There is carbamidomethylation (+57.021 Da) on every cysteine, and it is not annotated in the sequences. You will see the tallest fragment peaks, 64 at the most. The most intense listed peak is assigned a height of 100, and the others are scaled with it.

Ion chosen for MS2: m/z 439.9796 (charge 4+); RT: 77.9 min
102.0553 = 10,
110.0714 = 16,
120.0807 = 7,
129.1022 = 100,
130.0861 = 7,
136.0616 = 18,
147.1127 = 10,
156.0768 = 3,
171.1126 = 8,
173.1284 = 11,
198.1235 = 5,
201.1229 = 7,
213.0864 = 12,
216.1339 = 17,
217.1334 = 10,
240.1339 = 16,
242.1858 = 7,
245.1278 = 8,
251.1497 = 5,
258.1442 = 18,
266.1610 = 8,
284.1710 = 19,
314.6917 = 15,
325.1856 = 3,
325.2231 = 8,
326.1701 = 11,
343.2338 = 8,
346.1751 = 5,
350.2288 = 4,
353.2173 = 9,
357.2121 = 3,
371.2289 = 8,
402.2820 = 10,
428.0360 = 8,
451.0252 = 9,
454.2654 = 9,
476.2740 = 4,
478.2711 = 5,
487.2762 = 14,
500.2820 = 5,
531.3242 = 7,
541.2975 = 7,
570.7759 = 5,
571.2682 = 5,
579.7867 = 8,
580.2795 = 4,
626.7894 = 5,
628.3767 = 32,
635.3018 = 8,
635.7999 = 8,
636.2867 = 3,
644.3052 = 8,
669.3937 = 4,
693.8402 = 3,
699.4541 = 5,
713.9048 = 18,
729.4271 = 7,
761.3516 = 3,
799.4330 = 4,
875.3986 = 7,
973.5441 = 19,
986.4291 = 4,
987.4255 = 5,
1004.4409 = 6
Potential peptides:
- LGSLVENNERVFDHK (very high)
Mods: none
Molecular formula: C76H121N23O25
Precursor mass error: -0.6 ppm
Intensity explained: 45%
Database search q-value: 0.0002
Observed mass: 1755.889 Da
Residues the ladder does not order: L1-G2, N7-D13
Assignments:
| m/z | ion |
|---|---|
| 102.06 | Imm-E |
| 110.07 | Imm-H |
| 120.08 | Imm-F |
| 129.10 | y1-H2O |
| 130.09 | y1-NH3 |
| 147.11 | y1 |
| 171.11 | b2 |
| 240.13 | b3-H2O |
| 258.14 | b3 |
| 266.16 | y2-H2O |
| 284.17 | y2 |
| 343.23 | a4 |
| 353.22 | b4-H2O |
| 357.21 | int GSLV |
| 371.23 | b4 |
| 570.78 | y9-H2O++ |
| 571.27 | y9-NH3++ |
| 579.79 | y9++ |
| 635.30 | y10-H2O++ |
| 635.80 | y10-H2O++ isotope |
| 644.31 | y10++ |
| 693.84 | y11++ |
Likely co-fragmented peptide: ISKPDLKPFTPEVRK/4 at m/z 439.51, with b2 201.12, y3 402.28, y4 531.32, b5 541.30, y5 628.38, y6 729.43, y8 973.54

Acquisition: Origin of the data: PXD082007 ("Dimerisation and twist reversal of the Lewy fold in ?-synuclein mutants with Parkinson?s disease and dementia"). Sample origin: Homo sapiens. The sample: material: brain; extract: sarkosyl-insoluble fraction; clinical group: Parkinson's disease; method: label-free LC-MS/MS, Q Exactive Plus. Enzyme: trypsin. Precursor fragmentation: HCD.